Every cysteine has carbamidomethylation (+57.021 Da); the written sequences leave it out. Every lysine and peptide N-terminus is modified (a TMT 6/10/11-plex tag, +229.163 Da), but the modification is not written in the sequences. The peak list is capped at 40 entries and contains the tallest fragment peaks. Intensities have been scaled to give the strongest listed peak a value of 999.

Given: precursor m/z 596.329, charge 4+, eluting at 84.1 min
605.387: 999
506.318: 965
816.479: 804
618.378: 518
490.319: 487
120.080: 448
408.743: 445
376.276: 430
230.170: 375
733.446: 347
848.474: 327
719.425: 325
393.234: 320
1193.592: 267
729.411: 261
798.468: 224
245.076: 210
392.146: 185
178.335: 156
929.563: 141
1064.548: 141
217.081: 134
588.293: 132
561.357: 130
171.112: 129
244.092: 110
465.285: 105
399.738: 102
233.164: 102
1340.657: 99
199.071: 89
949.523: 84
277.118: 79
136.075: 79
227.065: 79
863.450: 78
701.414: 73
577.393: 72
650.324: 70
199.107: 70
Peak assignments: y(1) +K (376.276); y(2) +N (490.319); y(3) +A (561.357); y(4) +G (618.378); y(5) +T (719.425); y(6) +P (816.479); y(6)++ (408.743); y(7) +L (929.563); y(7)++ (465.285); b(1) +Y (393.234); b(2) +L (506.318); b(3) +V (605.387); b(4) +Q (733.446); b(5) +D (848.474); b(6) +T (949.523); b(7) +D (1064.548); b(8) +E (1193.592); b(9) +F (1340.657); y(5)-H2O (701.414); y(6)-H2O (798.468); y(6)-H2O++ (399.738); a(3) (577.393); int. PT-CO (171.112); int. DT-H2O (199.071); int. PT (199.107); int. DT (217.081); int. DE-H2O (227.065); int. QD (244.092); int. DE (245.076); int. EF (277.118); int. DEF (392.146); Imm-F (120.080); Imm-Y (136.075); tag ion (230.170)
Top candidate: YLVQDTDEFILPTGANK
Conf.: 99%
Modifications: only the fixed ones | Elemental formula: C103[13C]8H174N22[15N]2O33 | Calculated mass: 2381.2884 Da | Cleavages seen: 16 of 16 | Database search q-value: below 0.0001

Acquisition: Species: Homo sapiens. The sample: material: cultured cells. The proteins had been digested by trypsin. Peptides were fragmented with HCD and the spectra were recorded on Orbitrap Fusion Lumos.